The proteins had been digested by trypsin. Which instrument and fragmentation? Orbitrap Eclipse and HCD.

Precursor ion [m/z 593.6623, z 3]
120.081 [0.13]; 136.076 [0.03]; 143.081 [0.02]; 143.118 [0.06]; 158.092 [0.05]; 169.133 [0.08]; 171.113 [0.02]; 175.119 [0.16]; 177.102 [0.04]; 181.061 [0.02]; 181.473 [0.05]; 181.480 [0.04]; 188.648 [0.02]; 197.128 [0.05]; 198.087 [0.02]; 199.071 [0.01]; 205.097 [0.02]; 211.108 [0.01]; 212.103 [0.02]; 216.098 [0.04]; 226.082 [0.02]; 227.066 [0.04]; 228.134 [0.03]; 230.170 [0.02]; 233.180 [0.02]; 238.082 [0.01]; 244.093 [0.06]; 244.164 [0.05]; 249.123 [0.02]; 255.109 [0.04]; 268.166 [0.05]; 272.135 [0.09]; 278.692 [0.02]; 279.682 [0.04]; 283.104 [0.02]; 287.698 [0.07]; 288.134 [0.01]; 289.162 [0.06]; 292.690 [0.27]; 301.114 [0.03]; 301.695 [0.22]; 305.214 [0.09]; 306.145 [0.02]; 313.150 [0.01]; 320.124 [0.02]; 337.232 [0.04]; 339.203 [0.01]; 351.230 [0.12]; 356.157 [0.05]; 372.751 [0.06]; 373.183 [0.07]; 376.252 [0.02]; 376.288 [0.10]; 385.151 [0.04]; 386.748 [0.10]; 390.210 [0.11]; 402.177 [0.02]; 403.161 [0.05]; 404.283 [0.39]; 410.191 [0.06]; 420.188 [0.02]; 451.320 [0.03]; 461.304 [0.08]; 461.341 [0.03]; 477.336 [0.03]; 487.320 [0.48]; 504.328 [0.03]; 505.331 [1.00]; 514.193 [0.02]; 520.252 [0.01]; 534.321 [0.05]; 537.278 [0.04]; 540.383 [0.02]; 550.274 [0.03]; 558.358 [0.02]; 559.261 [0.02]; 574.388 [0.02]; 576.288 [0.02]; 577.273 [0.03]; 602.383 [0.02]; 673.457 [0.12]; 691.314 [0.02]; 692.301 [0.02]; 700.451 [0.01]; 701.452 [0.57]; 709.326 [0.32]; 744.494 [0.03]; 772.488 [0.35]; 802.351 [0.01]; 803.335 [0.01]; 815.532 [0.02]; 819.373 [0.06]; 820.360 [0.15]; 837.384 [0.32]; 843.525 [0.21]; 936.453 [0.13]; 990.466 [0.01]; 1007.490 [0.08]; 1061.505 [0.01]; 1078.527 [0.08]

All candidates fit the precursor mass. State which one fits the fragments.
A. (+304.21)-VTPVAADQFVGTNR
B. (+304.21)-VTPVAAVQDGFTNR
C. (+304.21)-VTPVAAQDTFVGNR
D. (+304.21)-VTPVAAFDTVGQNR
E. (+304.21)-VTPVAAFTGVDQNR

B, (+304.21)-VTPVAAVQDGFTNR. b and y ions with a match: 12 for A, 15 for B, 11 for C, 11 for D and 11 for E.

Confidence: 99%
Explained peaks: {"175.119": "y1 +R", "289.162": "y2 +N", "390.210": "y3 +T", "537.278": "y4 +F", "709.326": "y6 +DG", "837.384": "y7 +Q", "936.453": "y8 +V", "1007.490": "y9 +A", "1078.527": "y10 +A", "404.283": "b1 +(+304.21)-V", "505.331": "b2 +T", "602.383": "b3 +P", "701.452": "b4 +V", "772.488": "b5 +A", "843.525": "b6 +A", "158.092": "y1-NH3", "272.135": "y2-NH3", "373.183": "y3-NH3", "520.252": "y4-NH3", "576.288": "y5-H2O", "577.273": "y5-NH3", "691.314": "y6-H2O", "692.301": "y6-NH3", "819.373": "y7-H2O", "820.360": "y7-NH3", "410.191": "y7-H2O 2+", "990.466": "y9-NH3", "1061.505": "y10-NH3", "487.320": "b2-H2O", "376.288": "a1", "477.336": "a2", "574.388": "a3", "673.457": "a4", "744.494": "a5", "815.532": "a6", "143.081": "AA internal", "143.118": "VA-CO internal", "169.133": "PV-CO internal", "171.113": "VA internal", "177.102": "GF-CO internal", "197.128": "PV internal", "198.087": "TN-H2O internal", "205.097": "GF internal", "216.098": "TN internal", "228.134": "VQ internal", "244.093": "QD internal", "249.123": "FT internal", "268.166": "PVA internal", "288.134": "GFT-H2O internal", "301.114": "QDG internal", "306.145": "GFT internal", "320.124": "DGF internal", "339.203": "PVAA internal", "420.188": "GFTN internal", "120.081": "imm. F", "305.214": "intact tag"}